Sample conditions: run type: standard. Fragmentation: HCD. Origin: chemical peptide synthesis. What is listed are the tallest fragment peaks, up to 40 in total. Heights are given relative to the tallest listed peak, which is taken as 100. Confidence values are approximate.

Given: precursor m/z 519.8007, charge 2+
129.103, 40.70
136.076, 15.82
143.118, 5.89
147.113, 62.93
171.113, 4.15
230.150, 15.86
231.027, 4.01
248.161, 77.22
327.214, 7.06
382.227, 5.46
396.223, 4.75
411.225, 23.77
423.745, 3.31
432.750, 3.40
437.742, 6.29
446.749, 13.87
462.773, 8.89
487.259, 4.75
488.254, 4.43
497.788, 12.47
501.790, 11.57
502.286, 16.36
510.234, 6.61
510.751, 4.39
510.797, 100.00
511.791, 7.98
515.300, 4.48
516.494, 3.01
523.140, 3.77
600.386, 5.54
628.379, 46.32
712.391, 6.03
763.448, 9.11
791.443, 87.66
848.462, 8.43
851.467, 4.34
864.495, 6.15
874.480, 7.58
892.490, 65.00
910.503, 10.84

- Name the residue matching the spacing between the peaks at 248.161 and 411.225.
  The gap equals 163.064 and corresponds to tyrosine (Y), which has a residue mass of 163.063.

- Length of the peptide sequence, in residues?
  It has 9 residues.

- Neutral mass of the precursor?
  1037.587 Da, i.e. (m/z − 1.00728) × 2.

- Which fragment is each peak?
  [(147.113, "y1 +K"), (248.161, "y2 +T"), (411.225, "y3 +Y"), (712.391, "y6 +TSI"), (171.113, "b2 +AV"), (327.214, "b3 +R"), (515.300, "b5 +TS"), (628.379, "b6 +I"), (791.443, "b7 +Y"), (396.223, "b7++"), (892.490, "b8 +T"), (446.749, "b8++"), (129.103, "y1-H2O"), (230.150, "y2-H2O"), (851.467, "y7-NH3"), (874.480, "b8-H2O"), (437.742, "b8-H2O++"), (143.118, "a2"), (600.386, "a6"), (763.448, "a7"), (864.495, "a8"), (510.797, "precursor-H2O++"), (136.076, "imm(Y)")]

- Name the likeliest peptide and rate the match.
    AVRTSIYTK: confident